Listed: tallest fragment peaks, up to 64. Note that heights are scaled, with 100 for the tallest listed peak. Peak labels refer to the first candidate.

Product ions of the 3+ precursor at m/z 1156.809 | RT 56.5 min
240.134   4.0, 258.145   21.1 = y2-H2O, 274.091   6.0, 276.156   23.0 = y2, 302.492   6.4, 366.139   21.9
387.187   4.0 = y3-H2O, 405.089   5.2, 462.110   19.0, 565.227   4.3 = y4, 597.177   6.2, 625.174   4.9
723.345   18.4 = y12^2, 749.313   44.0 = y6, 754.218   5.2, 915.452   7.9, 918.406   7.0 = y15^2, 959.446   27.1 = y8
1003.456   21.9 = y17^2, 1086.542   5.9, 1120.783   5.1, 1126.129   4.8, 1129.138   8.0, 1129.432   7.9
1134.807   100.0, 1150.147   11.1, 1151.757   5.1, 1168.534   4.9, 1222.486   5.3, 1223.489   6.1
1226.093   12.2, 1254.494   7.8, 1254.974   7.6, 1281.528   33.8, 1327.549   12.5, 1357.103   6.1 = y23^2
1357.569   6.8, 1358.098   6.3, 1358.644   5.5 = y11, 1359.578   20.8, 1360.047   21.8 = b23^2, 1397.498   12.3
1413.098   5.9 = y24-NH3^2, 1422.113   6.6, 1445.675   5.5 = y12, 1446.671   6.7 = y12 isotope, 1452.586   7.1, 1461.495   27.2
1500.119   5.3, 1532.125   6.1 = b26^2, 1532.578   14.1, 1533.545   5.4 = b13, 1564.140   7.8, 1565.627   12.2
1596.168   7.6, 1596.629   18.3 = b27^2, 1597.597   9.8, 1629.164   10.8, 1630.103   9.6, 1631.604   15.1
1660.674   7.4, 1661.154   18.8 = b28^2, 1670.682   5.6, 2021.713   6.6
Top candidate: C(cam)NMGYEYSERGDAVC(cam)TESGWRPLPSC(cam)EEK selected as M+1
Certainty: 25%
Other contenders: C(cam)NMGYEYSER(cit)GDAVC(cam)TESGWRPLPSC(cam)EEK (10%); C(cam)N(deam)MGYEYSERGDAVC(cam)TESGWRPLPSC(cam)EEK (5%); other (60%)

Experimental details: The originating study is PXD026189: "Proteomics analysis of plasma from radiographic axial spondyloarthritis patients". Material from Homo sapiens was analysed. Sample details: material: depleted plasma; time: baseline; treatment: none (pre-treatment); clinical group: axial spondyloarthritis, non-responder. Proteolysis was carried out with trypsin. Spectra were acquired on Q Exactive HF.